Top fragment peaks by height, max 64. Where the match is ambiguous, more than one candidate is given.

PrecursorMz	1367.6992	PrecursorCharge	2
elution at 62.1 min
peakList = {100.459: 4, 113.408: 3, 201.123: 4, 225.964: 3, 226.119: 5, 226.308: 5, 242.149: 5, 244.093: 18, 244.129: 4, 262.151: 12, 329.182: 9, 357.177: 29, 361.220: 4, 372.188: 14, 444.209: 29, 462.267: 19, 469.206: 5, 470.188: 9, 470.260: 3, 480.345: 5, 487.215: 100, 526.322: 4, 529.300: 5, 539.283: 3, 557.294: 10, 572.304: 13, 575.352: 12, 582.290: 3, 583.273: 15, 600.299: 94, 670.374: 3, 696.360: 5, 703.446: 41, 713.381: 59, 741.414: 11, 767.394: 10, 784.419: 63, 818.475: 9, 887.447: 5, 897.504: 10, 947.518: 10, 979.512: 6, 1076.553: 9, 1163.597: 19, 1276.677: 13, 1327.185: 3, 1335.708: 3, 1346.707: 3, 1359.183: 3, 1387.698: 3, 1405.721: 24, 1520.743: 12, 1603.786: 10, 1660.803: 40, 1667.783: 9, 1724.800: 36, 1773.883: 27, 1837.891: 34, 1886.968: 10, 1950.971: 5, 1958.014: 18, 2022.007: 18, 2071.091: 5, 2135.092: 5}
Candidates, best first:
1. [+43.0058]-SLQDIIAILGM[+15.9949]DELSEEDKLTVSR, probability 90%
Molecular formula: C115H196N30O44S | Theoretical neutral mass: 2733.3742 Da | Precursor mass error: +3.5 ppm | Bonds covered: 21 of 23 | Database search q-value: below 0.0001 | Order not fixed by the main ion series: S1-L2, S23-R24
Identified fragments: 487.215 [b4], 600.299 [b5], 784.419 [b7], 713.381 [b6], 703.446 [y6], 1660.803 [y15-CH4SO], 1724.800 [y15], 1837.891 [y16], 357.177 [internal-LQD], 1773.883 [y16-CH4SO], 1405.721 [y12], 1163.597 [y10], 462.267 [y4], 2022.007 [y18], 244.093 [internal-QD], 1958.014 [y18-CH4SO], 583.273 [b5-NH3], 372.188 [b3], 572.304 [a5], 1276.677 [y11], 575.352 [y5], 1520.743 [y13], 262.151 [y2], 897.504 [b8], 767.394 [b7-NH3], 1603.786 [y14-CH4SO], 1886.968 [y17-CH4SO], 947.518 [y8], 1076.553 [y9], 1667.783 [y14], 470.188 [b4-NH3], 818.475 [y7], 2071.091 [y19-CH4SO], 2135.092 [y19], 242.149 [internal-LQ], 1950.971 [y17], 696.360 [b6-NH3], 469.206 [b4-H2O], 226.119 [b2-H2O], 361.220 [y3], 244.129 [b2], 201.123 [internal-LS], 1359.183 [p-NH3^2+], 1387.698 [y12-H2O], 582.290 [b5-H2O], 470.260 [internal-LQDI]

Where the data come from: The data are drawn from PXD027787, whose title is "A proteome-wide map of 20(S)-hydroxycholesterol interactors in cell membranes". This sample is of Mus musculus origin. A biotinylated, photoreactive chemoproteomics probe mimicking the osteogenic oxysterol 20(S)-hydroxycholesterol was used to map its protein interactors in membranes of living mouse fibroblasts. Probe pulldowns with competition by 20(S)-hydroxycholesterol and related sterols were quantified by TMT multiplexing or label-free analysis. Experimental condition: strain: NIH3T3; material: cell lysate; extract: biotinylated 20(S)-hydroxycholesterol probe pulldown. Digestion enzyme: trypsin. Fragmentation by HCD.